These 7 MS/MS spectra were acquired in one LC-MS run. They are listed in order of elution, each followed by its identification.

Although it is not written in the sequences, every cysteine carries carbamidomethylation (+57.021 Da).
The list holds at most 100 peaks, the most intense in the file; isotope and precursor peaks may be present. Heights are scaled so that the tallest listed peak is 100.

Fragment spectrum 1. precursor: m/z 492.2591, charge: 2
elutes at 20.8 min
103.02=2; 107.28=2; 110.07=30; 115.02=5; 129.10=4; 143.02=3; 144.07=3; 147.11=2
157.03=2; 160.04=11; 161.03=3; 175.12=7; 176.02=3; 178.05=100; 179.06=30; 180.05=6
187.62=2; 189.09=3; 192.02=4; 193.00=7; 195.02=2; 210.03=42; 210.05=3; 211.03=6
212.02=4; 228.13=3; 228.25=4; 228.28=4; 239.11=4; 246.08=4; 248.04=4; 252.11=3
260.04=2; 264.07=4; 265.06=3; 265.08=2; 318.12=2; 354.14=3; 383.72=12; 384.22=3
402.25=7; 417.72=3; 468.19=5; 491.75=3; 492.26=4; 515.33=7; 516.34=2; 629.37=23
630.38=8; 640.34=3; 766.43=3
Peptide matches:
1. DTHNIVQR picked at isotope +1 - 98%
Measured neutral mass: 982.504 Da (M+1 peak)
Fragment annotation: 110.07 -> H immonium | 175.12 -> y1 | 189.09 -> a2 | 354.14 -> b3 | 383.72 -> y6^2 | 384.22 -> y6^2 iso1 | 402.25 -> y3 | 468.19 -> b4 | 515.33 -> y4 | 516.34 -> y4 iso1 | 629.37 -> y5 | 630.38 -> y5 iso1 | 766.43 -> y6

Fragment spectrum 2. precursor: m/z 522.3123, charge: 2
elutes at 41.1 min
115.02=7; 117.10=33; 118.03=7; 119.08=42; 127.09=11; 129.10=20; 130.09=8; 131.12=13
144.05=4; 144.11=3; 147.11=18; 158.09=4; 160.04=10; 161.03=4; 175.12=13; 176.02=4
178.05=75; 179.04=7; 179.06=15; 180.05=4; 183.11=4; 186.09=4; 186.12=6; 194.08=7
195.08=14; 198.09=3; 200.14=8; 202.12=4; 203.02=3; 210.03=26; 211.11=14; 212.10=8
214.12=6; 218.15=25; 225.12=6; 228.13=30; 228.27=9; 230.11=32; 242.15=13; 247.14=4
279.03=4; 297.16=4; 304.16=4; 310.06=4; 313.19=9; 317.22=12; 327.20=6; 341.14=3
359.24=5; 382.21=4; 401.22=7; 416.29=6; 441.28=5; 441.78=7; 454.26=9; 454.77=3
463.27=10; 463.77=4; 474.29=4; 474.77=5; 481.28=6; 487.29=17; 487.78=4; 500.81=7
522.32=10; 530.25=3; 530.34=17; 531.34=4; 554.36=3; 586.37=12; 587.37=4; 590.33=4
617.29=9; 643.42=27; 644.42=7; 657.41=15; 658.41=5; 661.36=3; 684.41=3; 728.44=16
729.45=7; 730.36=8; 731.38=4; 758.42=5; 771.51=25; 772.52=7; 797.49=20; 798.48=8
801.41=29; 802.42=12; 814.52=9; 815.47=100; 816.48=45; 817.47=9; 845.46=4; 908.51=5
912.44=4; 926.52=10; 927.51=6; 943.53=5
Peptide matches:
1. TQK[Carbamyl]INVVAK - 90%
Measured neutral mass: 1042.610 Da
Fragment annotation: 129.10 -> y1-H2O | 130.09 -> y1-NH3 | 147.11 -> y1 | 200.14 -> y2-H2O | 202.12 -> a2 | 212.10 -> b2-H2O | 218.15 -> y2 | 230.11 -> b2 | 317.22 -> y3 | 401.22 -> b3 | 416.29 -> y4 | 463.27 -> y8-NH3^2 | 530.34 -> y5 | 531.34 -> y5 iso1 | 643.42 -> y6 | 644.42 -> y6 iso1 | 797.49 -> y7-NH3 | 798.48 -> y7-NH3 iso1 | 814.52 -> y7

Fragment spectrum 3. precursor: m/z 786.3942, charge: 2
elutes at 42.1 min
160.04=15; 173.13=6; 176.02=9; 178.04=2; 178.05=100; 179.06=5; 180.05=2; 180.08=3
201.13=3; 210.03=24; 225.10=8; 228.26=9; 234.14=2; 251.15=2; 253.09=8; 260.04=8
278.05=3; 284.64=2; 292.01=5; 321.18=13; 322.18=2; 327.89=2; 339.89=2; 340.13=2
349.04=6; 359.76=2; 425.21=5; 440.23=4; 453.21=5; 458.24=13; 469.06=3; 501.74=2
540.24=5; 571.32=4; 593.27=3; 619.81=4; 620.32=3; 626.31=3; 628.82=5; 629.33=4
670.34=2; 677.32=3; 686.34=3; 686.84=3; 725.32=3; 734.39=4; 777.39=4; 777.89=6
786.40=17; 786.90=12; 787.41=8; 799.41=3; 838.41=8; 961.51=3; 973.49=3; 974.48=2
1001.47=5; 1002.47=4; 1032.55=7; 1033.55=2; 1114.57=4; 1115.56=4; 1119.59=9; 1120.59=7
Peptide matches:
1. SLDHSANLYLHSSK - 99%
Measured neutral mass: 1570.774 Da | Specificity: one end was not made by the enzyme
Fragment annotation: 173.13 -> a2 | 201.13 -> b2 | 234.14 -> y2 | 321.18 -> y3 | 322.18 -> y3 iso1 | 340.13 -> int DHS | 425.21 -> a4 | 440.23 -> y4-H2O | 453.21 -> b4 | 458.24 -> y4 | 540.24 -> b5 | 571.32 -> y5 | 593.27 -> b6-H2O | 619.81 -> y11-H2O^2 | 626.31 -> b11^2 | 628.82 -> y11^2 | 629.33 -> y11^2 iso1 | 686.34 -> y12^2 | 686.84 -> y12^2 iso1 | 725.32 -> b7 | 734.39 -> y6 | 777.39 -> precursor-H2O^2 | 777.89 -> precursor-NH3^2 | 786.40 -> precursor^2 | 786.90 -> precursor^2 iso1 | 838.41 -> b8 | 961.51 -> y8 | 1001.47 -> b9 | 1002.47 -> b9 iso1 | 1032.55 -> y9 | 1033.55 -> y9 iso1 | 1114.57 -> b10 | 1119.59 -> y10 | 1120.59 -> y10 iso1

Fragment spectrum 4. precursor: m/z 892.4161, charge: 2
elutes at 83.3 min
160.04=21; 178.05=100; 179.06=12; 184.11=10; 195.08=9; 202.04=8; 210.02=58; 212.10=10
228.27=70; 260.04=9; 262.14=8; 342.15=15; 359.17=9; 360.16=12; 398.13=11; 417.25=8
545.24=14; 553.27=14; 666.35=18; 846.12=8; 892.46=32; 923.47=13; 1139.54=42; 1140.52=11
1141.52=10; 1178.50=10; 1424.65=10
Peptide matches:
1. NPFDAVTDQELDQYK picked at isotope +1 - 90%
Measured neutral mass: 1782.818 Da (M+1 peak)
Fragment annotation: 184.11 -> a2 | 195.08 -> b2-NH3 | 212.10 -> b2 | 342.15 -> b3-NH3 | 359.17 -> b3 | 360.16 -> int PFD | 545.24 -> b5 | 553.27 -> y4 | 666.35 -> y5 | 923.47 -> y7 | 1139.54 -> y9 | 1424.65 -> y12

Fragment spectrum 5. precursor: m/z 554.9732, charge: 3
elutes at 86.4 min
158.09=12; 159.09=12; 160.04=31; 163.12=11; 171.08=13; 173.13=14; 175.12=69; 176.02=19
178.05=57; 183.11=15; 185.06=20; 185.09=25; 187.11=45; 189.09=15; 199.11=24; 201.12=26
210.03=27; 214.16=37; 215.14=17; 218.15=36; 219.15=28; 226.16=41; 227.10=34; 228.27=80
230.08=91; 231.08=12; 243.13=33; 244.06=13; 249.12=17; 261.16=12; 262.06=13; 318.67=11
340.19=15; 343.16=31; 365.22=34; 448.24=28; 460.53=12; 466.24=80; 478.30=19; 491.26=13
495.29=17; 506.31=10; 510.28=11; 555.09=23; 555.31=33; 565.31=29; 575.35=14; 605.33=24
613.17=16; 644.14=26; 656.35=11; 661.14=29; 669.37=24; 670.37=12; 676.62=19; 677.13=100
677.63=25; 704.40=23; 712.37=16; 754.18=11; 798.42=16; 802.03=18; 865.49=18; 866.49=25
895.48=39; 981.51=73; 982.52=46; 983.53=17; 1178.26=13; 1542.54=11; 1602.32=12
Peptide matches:
1. DNLLPKPTAFVGYAR picked at isotope +1 - 99%
Measured neutral mass: 1661.898 Da (M+1 peak)
Fragment annotation: 158.09 -> y1-NH3 | 175.12 -> y1 | 230.08 -> b2 | 231.08 -> b2 iso1 | 343.16 -> b3 | 466.24 -> y4 | 491.26 -> y9^2 | 495.29 -> int PKPTA | 565.31 -> y5 | 712.37 -> y6 | 981.51 -> y9 | 982.52 -> y9 iso1 | 983.53 -> y9 iso2

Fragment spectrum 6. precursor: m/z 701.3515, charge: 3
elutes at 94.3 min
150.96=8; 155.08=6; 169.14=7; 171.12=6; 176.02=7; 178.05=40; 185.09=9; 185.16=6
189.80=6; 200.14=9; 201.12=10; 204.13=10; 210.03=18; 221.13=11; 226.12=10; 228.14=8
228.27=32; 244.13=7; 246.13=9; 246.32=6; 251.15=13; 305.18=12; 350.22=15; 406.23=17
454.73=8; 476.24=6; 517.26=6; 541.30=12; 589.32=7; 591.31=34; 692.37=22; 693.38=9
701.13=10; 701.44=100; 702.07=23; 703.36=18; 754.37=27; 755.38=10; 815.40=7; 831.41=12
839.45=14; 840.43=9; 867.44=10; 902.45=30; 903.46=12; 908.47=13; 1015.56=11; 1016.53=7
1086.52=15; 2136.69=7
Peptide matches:
1. IHVIDNFSCIAQNLDDVK picked at isotope +1 - 99%
Measured neutral mass: 2101.033 Da (M+1 peak)
Fragment annotation: 251.15 -> b2 | 350.22 -> b3 | 454.73 -> b8-H2O^2 | 476.24 -> y4 | 589.32 -> y5 | 692.37 -> b6 | 693.38 -> b6 iso1 | 703.36 -> y6 | 831.41 -> y7 | 839.45 -> b7 | 902.45 -> y8 | 903.46 -> y8 iso1 | 908.47 -> b8-H2O | 1015.56 -> y9 | 1086.52 -> b9

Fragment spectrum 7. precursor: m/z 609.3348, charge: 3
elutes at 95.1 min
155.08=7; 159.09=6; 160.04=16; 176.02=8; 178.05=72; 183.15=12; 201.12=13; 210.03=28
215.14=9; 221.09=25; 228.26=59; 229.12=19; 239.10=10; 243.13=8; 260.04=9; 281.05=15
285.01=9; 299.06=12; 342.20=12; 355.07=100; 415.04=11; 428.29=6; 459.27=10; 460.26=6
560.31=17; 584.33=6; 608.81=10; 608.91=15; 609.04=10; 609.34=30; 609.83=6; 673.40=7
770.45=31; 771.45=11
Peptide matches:
1. VELIELDDQPLTANVR picked at isotope +1 - 90%
Measured neutral mass: 1824.983 Da (M+1 peak)
Fragment annotation: 201.12 -> a2 | 229.12 -> b2 | 342.20 -> b3 | 459.27 -> y4 | 560.31 -> y5 | 584.33 -> b5 | 673.40 -> y6 | 770.45 -> y7 | 771.45 -> y7 iso1

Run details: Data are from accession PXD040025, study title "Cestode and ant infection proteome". Sample source (organism): Temnothorax nylanderi. The sample was digested using trypsin. Instrument: Q Exactive HF (fragmentation by HCD).